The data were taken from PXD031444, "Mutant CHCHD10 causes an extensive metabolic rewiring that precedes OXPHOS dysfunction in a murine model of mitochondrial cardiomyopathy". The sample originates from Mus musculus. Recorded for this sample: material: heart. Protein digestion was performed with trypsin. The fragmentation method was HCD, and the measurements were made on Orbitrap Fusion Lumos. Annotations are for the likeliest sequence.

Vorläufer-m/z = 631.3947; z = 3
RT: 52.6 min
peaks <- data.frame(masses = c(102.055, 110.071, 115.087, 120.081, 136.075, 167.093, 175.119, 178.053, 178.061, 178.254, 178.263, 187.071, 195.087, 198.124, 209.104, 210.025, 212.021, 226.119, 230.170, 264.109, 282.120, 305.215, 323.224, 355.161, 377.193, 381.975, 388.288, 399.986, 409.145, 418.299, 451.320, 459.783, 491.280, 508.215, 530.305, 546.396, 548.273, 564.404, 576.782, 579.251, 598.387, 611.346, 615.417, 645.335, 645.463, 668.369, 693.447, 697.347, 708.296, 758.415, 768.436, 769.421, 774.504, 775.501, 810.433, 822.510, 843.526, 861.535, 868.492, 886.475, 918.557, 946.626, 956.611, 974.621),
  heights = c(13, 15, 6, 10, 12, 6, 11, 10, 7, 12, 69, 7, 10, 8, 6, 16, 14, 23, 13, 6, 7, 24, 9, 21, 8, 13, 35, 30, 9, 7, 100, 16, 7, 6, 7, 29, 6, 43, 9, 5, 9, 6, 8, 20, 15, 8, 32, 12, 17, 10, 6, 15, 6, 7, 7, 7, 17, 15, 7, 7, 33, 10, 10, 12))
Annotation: immonium E = 102.055, whole tag = 305.215, internal-PQE = 355.161, y1 = 451.320, y5++ = 459.783, b2 = 546.396, y2 = 564.404, b3 = 645.463, y3 = 693.447, b4 = 774.504, b5-H2O = 843.526, b5 = 861.535, y5 = 918.557, a6 = 946.626, b6-H2O = 956.611, b6 = 974.621
Matches:
* K[TMTpro]LVESLPQEIK[TMTpro]	0.95
Matched intensity: 41% | Backbone bonds with an ion: 8 of 10 | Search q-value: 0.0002 | Species: Mus musculus | Measured neutral mass: 1891.162 Da